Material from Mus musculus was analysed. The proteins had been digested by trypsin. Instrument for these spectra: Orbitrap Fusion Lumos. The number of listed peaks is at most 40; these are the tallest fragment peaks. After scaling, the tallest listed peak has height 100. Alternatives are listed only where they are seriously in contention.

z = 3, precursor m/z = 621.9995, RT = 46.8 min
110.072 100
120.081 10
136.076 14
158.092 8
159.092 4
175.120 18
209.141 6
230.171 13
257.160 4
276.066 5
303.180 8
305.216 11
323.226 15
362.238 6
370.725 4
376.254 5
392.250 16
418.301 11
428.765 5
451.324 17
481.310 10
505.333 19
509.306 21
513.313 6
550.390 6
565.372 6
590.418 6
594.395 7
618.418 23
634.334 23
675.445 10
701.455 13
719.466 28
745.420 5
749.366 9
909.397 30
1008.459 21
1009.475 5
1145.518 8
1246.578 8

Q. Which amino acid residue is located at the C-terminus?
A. Arginine, symbol R.

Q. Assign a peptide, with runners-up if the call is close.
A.
- [TMTpro]-SLITHVC[Carbamidomethyl]DLMSGAR (confidence 99%)

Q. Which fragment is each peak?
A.
110.07 imm. H
909.40 y8
719.47 b4
634.33 y6
618.42 b3
1008.46 y9
505.33 b2
175.12 y1
392.25 b1
701.46 b4-H2O
305.22 tag ion
749.37 y7
1246.58 y11
158.09 y1-NH3
1145.52 y10
303.18 y3
590.42 a3
276.07 internal C[Carbamidomethyl]D
428.77 b5++

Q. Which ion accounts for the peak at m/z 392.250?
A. The ion b1 gives the peak at m/z 392.250; it corresponds to the first residue (S), charge 1+.

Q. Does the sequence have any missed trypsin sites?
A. No.

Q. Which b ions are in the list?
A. b1, b2, b3, b4 and b5.

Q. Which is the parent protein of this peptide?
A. Glutamate receptor ionotropic, NMDA 2A (Grin2a, P35436), residues 81 to 94.